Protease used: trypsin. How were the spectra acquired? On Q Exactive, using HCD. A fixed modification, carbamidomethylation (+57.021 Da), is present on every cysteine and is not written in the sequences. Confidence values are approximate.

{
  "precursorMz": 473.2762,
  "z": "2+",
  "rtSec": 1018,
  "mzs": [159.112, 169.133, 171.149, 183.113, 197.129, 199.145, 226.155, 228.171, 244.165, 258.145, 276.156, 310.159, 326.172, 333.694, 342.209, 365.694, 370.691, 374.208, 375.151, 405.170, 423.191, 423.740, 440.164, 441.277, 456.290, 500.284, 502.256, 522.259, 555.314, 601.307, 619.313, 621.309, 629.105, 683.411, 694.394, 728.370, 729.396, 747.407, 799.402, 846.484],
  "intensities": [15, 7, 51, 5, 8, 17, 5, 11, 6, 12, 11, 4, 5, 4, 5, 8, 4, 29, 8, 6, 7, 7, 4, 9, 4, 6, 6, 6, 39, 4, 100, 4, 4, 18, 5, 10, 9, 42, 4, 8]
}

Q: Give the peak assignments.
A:
ion	m/z
internal PV-CO	169.133
a2	171.149
internal PV	197.129
b2	199.145
internal KP	226.155
internal VK	228.171
y2-H2O	258.145
y2	276.156
y5^2	310.159
y6-CH4SO^2	342.209
y6-NH3^2	365.694
y6^2	374.208
y3	423.191
y7^2	423.740
precursor-CH4SO^2	441.277
y4	522.259
y5-CH4SO	555.314
y5-H2O	601.307
y5	619.313
y6-CH4SO	683.411
y6-H2O	729.396
y6	747.407
y7	846.484

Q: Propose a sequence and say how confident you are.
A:
1. VVKPVM(+15.99)EK, high

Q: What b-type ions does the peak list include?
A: b2.

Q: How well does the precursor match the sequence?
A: Expected m/z 473.2755; deviation +1.4 ppm.

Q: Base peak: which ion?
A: m/z 619.313: y5, the last 5 residues (PVMEK), charge 1+.

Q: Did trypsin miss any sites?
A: No missed sites.